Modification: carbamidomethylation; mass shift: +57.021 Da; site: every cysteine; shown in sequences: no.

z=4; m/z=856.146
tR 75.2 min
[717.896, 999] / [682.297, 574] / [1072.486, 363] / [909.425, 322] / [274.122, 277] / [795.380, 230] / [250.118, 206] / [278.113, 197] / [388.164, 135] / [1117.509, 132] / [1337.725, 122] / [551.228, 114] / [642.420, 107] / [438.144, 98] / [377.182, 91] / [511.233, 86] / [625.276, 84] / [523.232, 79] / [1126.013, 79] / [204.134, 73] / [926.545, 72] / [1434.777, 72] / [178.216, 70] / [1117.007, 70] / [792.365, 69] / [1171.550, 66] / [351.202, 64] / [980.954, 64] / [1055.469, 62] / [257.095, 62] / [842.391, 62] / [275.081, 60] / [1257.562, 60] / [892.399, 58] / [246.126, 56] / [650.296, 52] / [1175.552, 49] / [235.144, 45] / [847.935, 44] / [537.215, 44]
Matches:
  LCNYVSVNGATAHPHIENDGTVYNIGNCFGK [probable, 90%]
Modified residues: only the fixed ones
Molecular formula: C147H221N43O48S2
Theoretical neutral mass: 3420.5616 Da
Bonds covered: 13 of 30
From protein: Retinoid isomerohydrolase (RPE65, Q16518)
Position in protein: 168-198
Taxon: Homo sapiens
Cleavage: one end was not made by the enzyme
Residues whose order the peaks leave open: L1-C2, S6-T21, G30-K31
Labelled peaks:
204.134 → y2+ +GK
351.202 → y3+ +F
511.233 → y4+ +C
625.276 → y5+ +N
682.297 → y6+ +G
795.380 → y7+ +I
909.425 → y8+ +N
1072.486 → y9+ +Y
1171.550 → y10+ +V
274.122 → b2+ +LC
388.164 → b3+ +N
551.228 → b4+ +Y
650.296 → b5+ +V
1126.013 → b21++
1175.552 → b22++ +V
892.399 → y8-NH3+
1055.469 → y9-NH3+
980.954 → b18-NH3++
1117.007 → b21-H2O++
1117.509 → b21-NH3++
246.126 → a2+
523.232 → a4+
250.118 → internal NY-CO
275.081 → internal CN
278.113 → internal NY
377.182 → internal NYV
438.144 → internal CNY
537.215 → internal CNYV

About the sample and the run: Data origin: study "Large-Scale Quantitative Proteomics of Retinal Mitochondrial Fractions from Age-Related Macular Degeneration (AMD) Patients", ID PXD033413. Source species: Homo sapiens. Conditions of this sample: material: retinal pigment epithelium, organelle-enriched fraction; clinical group: early AMD (Minnesota Grading System stage 2). For digestion, trypsin was used. Data were collected on Orbitrap Fusion Lumos.